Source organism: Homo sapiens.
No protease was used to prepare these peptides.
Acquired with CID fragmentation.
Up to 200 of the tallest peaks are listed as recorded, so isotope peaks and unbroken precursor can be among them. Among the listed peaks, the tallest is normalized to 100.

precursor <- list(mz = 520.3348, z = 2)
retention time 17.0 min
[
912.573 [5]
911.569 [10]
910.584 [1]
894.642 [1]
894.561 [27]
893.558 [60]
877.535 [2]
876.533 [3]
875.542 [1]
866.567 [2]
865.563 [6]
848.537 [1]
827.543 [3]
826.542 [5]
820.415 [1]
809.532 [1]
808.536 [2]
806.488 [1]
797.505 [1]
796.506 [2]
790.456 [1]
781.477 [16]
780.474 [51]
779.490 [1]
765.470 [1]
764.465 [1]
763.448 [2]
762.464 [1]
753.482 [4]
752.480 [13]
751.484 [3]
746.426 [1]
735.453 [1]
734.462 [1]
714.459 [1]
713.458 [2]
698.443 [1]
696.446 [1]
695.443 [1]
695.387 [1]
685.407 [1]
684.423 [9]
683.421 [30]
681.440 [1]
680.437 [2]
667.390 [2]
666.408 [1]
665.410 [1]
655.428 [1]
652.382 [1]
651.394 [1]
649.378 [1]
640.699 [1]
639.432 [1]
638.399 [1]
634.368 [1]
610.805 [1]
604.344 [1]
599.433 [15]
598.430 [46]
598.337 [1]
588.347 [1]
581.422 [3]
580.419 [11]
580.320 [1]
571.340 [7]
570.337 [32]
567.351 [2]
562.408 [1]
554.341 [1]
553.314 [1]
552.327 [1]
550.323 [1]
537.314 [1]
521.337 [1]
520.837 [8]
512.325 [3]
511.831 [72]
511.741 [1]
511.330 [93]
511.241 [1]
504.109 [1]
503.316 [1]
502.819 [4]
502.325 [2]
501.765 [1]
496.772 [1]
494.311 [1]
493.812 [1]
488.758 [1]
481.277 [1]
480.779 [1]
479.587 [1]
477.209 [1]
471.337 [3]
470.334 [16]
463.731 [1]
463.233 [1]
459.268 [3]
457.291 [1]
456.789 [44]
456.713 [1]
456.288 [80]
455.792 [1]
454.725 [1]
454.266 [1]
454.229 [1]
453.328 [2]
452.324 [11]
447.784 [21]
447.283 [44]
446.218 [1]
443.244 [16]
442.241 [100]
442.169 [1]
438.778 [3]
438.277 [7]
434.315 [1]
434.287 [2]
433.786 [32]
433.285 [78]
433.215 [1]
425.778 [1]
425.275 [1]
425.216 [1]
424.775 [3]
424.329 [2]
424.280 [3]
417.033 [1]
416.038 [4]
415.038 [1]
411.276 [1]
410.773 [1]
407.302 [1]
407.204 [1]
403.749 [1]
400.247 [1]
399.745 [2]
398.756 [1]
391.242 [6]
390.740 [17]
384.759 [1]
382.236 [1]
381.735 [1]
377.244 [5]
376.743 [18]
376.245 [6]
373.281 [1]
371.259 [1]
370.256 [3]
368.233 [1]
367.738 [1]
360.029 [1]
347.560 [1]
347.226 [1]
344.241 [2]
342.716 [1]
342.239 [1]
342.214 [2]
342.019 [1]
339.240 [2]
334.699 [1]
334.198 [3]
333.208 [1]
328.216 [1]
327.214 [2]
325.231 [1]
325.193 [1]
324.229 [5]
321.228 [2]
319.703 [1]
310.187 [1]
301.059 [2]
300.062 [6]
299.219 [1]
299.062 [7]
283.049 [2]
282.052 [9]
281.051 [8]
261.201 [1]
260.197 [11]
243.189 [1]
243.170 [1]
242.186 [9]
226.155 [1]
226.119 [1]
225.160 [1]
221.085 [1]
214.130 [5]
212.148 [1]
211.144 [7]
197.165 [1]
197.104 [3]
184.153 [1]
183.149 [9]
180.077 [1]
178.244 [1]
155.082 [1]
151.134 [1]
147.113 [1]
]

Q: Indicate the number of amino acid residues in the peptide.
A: It contains 9 residues.

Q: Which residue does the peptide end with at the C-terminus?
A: K, that is, lysine.

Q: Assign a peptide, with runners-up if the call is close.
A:
1. GRIDKPILK, 0.99

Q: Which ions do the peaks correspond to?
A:
147.113: y_1
260.197: y_2
373.281: y_3
470.334: y_4
598.430: y_5
713.458: y_6
826.542: y_7
214.130: b_2
327.214: b_3
442.241: b_4
570.337: b_5
667.390: b_6
334.198: b_6^2
780.474: b_7
390.740: b_7^2
893.558: b_8
447.283: b_8^2
242.186: y_2-18
243.170: y_2-17
452.324: y_4-18
695.443: y_6-18
808.536: y_7-18
197.104: b_2-17
310.187: b_3-17
425.216: b_4-17
552.327: b_5-18
553.314: b_5-17
649.378: b_6-18
325.193: b_6-18^2
762.464: b_7-18
763.448: b_7-17
381.735: b_7-18^2
875.542: b_8-18
876.533: b_8-17
438.277: b_8-18^2
299.219: a_3
752.480: a_7
865.563: a_8
511.330: parent-18^2
183.149: internal PI-28
211.144: internal PI
226.155: internal KP
324.229: internal PIL
339.240: internal KPI
454.266: internal IDKP
184.153: internal PI-28 iso1
212.148: internal PI iso1
243.189: y_2-18 iso1
261.201: y_2 iso1
325.231: internal PIL iso1
328.216: b_3 iso1
334.699: b_6^2 iso1
382.236: b_7-18^2 iso1
391.242: b_7^2 iso1
438.778: b_8-18^2 iso1
443.244: b_4 iso1
447.784: b_8^2 iso1
453.328: y_4-18 iso1
471.337: y_4 iso1
511.831: parent-18^2 iso1
571.340: b_5 iso1
599.433: y_5 iso1
696.446: y_6-18 iso1
714.459: y_6 iso1
753.482: a_7 iso1
781.477: b_7 iso1
809.532: y_7-18 iso1
827.543: y_7 iso1
866.567: a_8 iso1
877.535: b_8-17 iso1
894.561: b_8 iso1

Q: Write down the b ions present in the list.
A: b2, b3, b4, b5, b6, b7 and b8.

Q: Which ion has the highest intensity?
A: m/z 442.241 is assigned as b_4, that is, the first 4 residues (GRID), charge 1+.

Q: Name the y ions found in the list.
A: y1, y2, y3, y4, y5, y6 and y7.